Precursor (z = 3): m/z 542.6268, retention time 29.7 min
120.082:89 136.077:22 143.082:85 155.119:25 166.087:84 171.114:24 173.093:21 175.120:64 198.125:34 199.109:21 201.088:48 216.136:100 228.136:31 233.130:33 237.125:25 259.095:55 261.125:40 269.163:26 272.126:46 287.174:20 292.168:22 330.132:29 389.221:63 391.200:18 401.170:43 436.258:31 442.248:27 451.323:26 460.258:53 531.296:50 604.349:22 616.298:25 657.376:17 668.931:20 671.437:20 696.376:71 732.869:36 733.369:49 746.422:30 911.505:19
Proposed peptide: (tmtpro)-QAEREQEYIR
Match probability: 0.60
Observed mass: 1624.859 Da
Fragment annotation:
ion	m/z
Imm-Y	136.077
y1	175.120

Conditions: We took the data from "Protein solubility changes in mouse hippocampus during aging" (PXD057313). The sample is from Mus musculus. The sample: run type: fraction series; material: hippocampus; fraction: 15. The digestion used trypsin. Spectra from Orbitrap Exploris 480, fragmentation method HCD.